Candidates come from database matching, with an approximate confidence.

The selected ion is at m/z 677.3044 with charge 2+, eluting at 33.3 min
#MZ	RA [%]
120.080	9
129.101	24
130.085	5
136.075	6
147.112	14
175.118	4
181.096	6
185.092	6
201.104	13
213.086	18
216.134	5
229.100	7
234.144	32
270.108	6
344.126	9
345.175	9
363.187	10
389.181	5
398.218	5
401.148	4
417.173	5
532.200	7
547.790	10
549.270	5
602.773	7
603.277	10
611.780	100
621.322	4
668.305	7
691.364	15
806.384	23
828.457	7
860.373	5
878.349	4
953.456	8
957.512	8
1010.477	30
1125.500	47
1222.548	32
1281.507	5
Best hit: MPDGFDTNIESK (prob. 99%)
Modified residues: none; Formula: C57H88N14O22S; Calculated monoisotopic mass: 1352.5918 Da; Bonds covered: 9 of 11; Protein match: Zygote defective protein 9 (zyg-9, G5EEM5); Protein's organism: Caenorhabditis elegans; Precursor neutral mass: 1352.594 Da; Order not fixed by the main ion series: T7-I9
What each peak is:
mz,ion
147.112,y1
234.144,y2
363.187,y3
691.364,y6
806.384,y7
953.456,y8
1010.477,y9
1125.500,y10
1222.548,y11
611.780,y11++
229.100,b2
344.126,b3
401.148,b4
129.101,y1-H2O
130.085,y1-NH3
216.134,y2-H2O
345.175,y3-H2O
602.773,y11-H2O++
201.104,a2
668.305,parent-H2O++
185.092,int. PD-CO
213.086,int. PD
270.108,int. PDG
417.173,int. PDGF
532.200,int. PDGFD
120.080,immonium F
603.277,y11-H2O++ isotope

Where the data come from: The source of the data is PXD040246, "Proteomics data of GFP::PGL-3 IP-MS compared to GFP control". The origin of the sample is Caenorhabditis elegans. Conditions of this sample: material: embryos; treatment: heat stress (26 °C); extract: GFP-Trap immunoprecipitation. The proteins were cleaved with trypsin. Mass spectrometer: Orbitrap Exploris 480. Fragmentation method: HCD.